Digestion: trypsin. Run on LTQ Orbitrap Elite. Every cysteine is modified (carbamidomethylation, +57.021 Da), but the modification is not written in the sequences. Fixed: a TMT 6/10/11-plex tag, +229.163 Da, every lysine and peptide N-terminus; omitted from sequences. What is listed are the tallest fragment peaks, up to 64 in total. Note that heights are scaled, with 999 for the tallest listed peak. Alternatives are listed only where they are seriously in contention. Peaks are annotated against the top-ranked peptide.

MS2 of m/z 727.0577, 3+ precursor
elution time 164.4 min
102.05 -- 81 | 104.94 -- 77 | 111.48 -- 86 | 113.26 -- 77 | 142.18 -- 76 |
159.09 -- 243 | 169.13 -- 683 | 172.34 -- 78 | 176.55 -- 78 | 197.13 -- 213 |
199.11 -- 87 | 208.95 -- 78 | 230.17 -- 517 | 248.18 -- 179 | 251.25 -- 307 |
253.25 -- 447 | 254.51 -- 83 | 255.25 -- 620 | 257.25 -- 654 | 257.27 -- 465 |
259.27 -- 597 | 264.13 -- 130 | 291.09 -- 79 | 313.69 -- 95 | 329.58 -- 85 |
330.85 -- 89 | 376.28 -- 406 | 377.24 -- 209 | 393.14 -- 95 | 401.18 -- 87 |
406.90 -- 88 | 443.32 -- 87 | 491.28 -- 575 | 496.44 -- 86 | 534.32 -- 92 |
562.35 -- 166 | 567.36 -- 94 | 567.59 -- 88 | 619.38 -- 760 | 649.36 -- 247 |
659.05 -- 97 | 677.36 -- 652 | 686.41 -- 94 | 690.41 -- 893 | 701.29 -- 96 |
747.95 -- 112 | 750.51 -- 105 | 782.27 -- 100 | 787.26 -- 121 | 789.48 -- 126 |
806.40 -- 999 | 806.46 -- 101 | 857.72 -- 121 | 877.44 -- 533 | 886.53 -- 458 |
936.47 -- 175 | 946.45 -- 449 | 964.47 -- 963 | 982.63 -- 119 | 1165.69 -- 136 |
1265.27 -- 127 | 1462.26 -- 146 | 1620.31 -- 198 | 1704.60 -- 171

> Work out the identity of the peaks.
* 806.40 = b4
* 964.47 = b6
* 690.41 = y4
* 619.38 = y3
* 169.13 = int(PV-28)
* 677.36 = b3
* 491.28 = b2
* 877.44 = b5
* 230.17 = tag ion
* 886.53 = y6
* 946.45 = b6-18
* 376.28 = y1
* 649.36 = a3
* 159.09 = Imm-W
* 197.13 = int(PV)
* 377.24 = b1
* 936.47 = a6
* 562.35 = y2
* 789.48 = y5
* 199.11 = int(TP)
* 102.05 = Imm-E

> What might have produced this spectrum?
FNWEASVETPVAGWK - confident

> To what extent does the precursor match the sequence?
The computed m/z is 727.0578; the error is therefore -0.1 ppm.

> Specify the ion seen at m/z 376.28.
m/z 376.28 = y1; the last residue (K), charge 1+.

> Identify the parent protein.
Vitellogenin domain-containing protein (MGAL_10B060088, A0A8B6F476), residues 2598 to 2612.

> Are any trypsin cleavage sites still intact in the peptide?
No site was missed.